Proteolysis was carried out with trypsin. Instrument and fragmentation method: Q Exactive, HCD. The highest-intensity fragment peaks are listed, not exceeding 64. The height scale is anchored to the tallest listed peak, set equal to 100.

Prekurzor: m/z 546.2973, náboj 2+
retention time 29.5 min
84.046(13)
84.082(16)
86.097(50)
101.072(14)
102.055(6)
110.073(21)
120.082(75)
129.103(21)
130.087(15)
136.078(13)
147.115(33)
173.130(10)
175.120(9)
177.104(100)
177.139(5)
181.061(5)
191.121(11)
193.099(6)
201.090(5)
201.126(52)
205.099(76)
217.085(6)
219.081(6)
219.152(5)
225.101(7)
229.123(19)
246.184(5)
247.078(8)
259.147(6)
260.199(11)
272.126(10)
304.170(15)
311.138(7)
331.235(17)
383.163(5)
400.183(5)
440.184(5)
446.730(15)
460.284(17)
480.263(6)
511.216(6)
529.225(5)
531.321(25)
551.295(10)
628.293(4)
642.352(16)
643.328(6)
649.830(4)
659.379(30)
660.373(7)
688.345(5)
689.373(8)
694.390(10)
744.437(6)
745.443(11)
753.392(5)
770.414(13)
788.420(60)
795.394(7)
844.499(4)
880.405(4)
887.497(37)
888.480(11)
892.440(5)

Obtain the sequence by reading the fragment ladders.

The precursor's neutral mass is 1090.580 Da, given m/z 546.2973 and charge 2+.

Reading the y ions from the C-terminus, with water plus a proton (19.018) as the start:
y1 147.115: +128.097 = K
y2 260.199: +113.084 = L/I
y3 331.235: +71.036 = A
y4 460.284: +129.049 = E
y5 531.321: +71.037 = A
y6 659.379: +128.058 = Q
y7 788.420: +129.041 = E
y8 887.497: +99.077 = V
Mass difference, last y ion to MH+: 204.09 = possibly F + G

b ions in order from the N-terminus, measured from a proton (1.007):
b2 205.099: +204.092 = possibly F + G
b3 304.170: +99.071 = V

From these steps alone: {204.092}VEQAEALK. L stands for leucine or isoleucine, which have the same mass.

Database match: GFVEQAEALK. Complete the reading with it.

The gap of 204.092 is GF, calculated 204.090.
Peptide mass: 1090.566 Da (calculated).

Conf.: firm, 99%
Annotation: 147.115 y1 | 260.199 y2 | 331.235 y3 | 460.284 y4 | 531.321 y5 | 659.379 y6 | 788.420 y7 | 887.497 y8 | 205.099 b2 | 304.170 b3 | 129.103 y1-H2O | 130.087 y1-NH3 | 642.352 y6-NH3 | 770.414 y7-H2O | 177.104 a2 | 201.090 int. AE | 201.126 int. VE-CO | 229.123 int. VE | 272.126 int. AEA | 84.046 immonium E-H2O | 84.082 immonium K-NH3 | 86.097 immonium L/I | 101.072 immonium Q | 102.055 immonium E | 120.082 immonium F